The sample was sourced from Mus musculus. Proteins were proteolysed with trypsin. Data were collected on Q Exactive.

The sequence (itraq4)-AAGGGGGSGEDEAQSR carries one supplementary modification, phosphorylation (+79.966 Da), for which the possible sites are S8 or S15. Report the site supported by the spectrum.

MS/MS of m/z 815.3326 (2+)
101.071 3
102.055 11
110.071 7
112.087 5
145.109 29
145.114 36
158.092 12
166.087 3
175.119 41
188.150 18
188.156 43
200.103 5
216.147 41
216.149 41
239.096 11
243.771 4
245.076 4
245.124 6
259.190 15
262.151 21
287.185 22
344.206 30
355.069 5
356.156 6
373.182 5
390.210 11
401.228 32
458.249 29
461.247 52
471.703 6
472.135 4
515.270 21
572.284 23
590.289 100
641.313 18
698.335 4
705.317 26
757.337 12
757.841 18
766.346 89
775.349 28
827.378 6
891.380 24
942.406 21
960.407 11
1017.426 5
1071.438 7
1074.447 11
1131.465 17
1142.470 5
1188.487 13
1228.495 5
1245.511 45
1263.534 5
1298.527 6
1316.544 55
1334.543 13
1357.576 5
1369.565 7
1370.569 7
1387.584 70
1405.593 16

The peptide is (itraq4)-AAGGGGGS(ph)GEDEAQSR; the site is S8. Putting the modification on S8 matches y(4) at 461.247, y(5) at 590.289 and y(6) at 705.317; putting it on S15 does not.

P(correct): 0.99
Assigned peaks:
175.119 y(1)
262.151 y(2)
390.210 y(3)
461.247 y(4)
590.289 y(5)
705.317 y(6)
891.380 y(8)
216.147 b(1)
287.185 b(2)
344.206 b(3)
401.228 b(4)
458.249 b(5)
515.270 b(6)
158.092 y(1)-NH3
245.124 y(2)-NH3
373.182 y(3)-NH3
960.407 y(9)-H3PO4
1017.426 y(10)-H3PO4
1074.447 y(11)-H3PO4
1131.465 y(12)-H3PO4
1188.487 y(13)-H3PO4
1245.511 y(14)-H3PO4
1316.544 y(15)-H3PO4
641.313 b(8)-H3PO4
698.335 b(9)-H3PO4
827.378 b(10)-H3PO4
942.406 b(11)-H3PO4
1071.438 b(12)-H3PO4
1357.576 b(15)-H3PO4
188.150 a(1)
259.190 a(2)
766.346 precursor-H3PO4^2+
200.103 AQ internal
245.076 ED internal
101.071 imm(Q)
102.055 imm(E)
112.087 imm(R-NH3)
145.109 whole tag